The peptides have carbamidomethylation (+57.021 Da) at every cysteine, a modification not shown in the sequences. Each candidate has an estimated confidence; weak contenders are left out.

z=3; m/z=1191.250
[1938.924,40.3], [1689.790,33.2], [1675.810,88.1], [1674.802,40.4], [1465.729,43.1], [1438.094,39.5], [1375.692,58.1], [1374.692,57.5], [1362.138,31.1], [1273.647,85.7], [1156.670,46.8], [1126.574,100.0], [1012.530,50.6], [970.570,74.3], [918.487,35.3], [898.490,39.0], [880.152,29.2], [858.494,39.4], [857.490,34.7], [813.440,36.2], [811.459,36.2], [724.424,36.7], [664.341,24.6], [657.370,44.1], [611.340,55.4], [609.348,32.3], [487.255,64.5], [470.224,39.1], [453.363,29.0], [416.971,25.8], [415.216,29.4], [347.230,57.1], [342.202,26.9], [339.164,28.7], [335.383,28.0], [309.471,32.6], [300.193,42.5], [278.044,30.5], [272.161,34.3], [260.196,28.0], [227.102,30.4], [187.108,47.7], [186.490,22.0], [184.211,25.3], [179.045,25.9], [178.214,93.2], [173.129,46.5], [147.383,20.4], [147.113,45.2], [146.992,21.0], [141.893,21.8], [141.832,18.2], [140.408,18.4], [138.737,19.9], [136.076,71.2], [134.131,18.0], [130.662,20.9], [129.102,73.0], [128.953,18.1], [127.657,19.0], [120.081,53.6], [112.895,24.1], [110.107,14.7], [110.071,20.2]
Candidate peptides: unknown
Neutral mass: 3570.728 Da

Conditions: The sample was taken from Borreliella burgdorferi. The sample: run type: fraction series; strain: B31-5A4; extract: total proteome, high pH reversed-phase fractionation; fraction: fraction 8.